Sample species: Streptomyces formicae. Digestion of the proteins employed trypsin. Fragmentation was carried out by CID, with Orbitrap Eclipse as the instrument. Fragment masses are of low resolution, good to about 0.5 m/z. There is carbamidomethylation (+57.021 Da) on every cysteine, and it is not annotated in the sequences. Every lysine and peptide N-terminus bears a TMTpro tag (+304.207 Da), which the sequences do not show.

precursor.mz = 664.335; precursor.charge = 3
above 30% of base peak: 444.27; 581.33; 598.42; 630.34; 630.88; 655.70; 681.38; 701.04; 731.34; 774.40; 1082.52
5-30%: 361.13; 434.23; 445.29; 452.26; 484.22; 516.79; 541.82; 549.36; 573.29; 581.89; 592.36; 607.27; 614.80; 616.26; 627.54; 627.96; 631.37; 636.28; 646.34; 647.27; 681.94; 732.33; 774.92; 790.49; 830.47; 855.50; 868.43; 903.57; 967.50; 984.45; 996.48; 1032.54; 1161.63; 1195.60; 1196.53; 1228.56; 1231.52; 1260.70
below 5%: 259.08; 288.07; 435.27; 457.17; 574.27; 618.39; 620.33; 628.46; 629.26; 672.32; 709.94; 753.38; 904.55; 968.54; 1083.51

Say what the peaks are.
444.27: y4, 573.29: y5 +E, 630.34: y6 +G, 731.34: y7 +T, 830.47: y8 +V, 434.23: b1 +E, 618.39: b3 +AL, 790.49: b5 +DG, 903.57: b6 +I, 452.26: b6(2+), 1032.54: b7 +E, 516.79: b7(2+), 1161.63: b8 +E, 581.33: b8(2+), 1260.70: b9 +V, 630.88: b9(2+), 681.38: b10(2+) +T, 709.94: b11(2+) +G, 774.40: b12(2+) +E, 592.36: y11-H2O(2+), 701.04: b11-H2O(2+), 445.29: y4 M+1, 574.27: y5 M+1, 732.33: y7 M+1, 904.55: b6 M+1

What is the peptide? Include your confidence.
#1 EALDGIEEVTGEPGDR | 0.99

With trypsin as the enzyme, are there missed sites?
The peptide contains none.

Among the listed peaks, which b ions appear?
b1, b3, b5, b6, b7, b8, b9, b10, b11 and b12.